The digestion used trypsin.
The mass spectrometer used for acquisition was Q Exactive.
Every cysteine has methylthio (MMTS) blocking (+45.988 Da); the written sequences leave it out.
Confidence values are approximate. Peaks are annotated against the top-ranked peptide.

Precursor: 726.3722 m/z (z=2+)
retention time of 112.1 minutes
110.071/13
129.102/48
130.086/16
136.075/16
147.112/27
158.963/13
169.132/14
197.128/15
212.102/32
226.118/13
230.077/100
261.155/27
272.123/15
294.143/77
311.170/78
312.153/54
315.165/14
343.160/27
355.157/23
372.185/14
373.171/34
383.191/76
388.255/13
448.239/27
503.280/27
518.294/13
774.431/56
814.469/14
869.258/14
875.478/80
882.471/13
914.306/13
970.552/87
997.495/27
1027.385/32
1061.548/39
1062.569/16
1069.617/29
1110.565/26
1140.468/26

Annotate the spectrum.
147.112 is y1 +K, 388.255 is y3 +LQ, 503.280 is y4 +D, 774.431 is y7 +SAL, 875.478 is y8 +T, 1061.548 is y9 +W, 129.102 is y1-H2O, 130.086 is y1-NH3, 272.123 is b3-H2O, 373.171 is b4-H2O

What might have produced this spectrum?
STTTWTSALDLQK
Confidence: 99%
Runners-up: none

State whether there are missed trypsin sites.
None present.

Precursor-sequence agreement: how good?
Calc. m/z 726.3725, error -0.4 ppm.

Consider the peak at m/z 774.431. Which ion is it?
The ion at m/z 774.431 is y7, corresponding to the last 7 residues (SALDLQK), charge 1+.